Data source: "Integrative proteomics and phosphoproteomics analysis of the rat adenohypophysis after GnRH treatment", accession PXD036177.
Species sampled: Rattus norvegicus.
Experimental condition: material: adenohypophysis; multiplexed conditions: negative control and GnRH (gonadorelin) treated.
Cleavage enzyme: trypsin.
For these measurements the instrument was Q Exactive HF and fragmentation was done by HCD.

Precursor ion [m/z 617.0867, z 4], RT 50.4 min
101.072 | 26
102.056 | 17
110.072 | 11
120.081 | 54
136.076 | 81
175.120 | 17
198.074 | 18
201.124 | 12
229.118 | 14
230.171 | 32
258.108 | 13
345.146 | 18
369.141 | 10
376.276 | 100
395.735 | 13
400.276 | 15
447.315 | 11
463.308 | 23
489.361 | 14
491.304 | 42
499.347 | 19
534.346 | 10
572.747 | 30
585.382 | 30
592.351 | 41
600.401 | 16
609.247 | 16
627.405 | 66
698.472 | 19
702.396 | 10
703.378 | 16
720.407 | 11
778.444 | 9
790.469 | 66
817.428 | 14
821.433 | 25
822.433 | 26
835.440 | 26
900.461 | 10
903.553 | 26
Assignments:
* 101.072 = imm(Q)
* 102.056 = imm(E)
* 136.076 = imm(Y)
* 201.124 = int VE-CO
* 229.118 = int VE
* 230.171 = intact tag
* 258.108 = int EGA
* 376.276 = y1
* 400.276 = b2
* 491.304 = y2
* 499.347 = b3
* 592.351 = y3
* 627.405 = b4
* 702.396 = y4-H2O
* 703.378 = y4-NH3
* 720.407 = y4
* 790.469 = b5
* 817.428 = y5-H2O
* 835.440 = y5
* 903.553 = b6
Best hit: [+229.1629]-AVVQYLVEEGAEIDQTDK[+229.1629]
Estimated confidence: high, 99%
Could also be: none
Modified residues: a TMT 6/10/11-plex tag on the N-terminus and a TMT 6/10/11-plex tag on K18 | Calculated monoisotopic mass: 2464.3103 Da | Matched intensity: 63% | Bond coverage: 10 of 17 | Protein: Protein TANC1 (Tanc1, Q6F6B3) | Location: 1182-1199 | Order taken from the database: A1-V2, V7-I13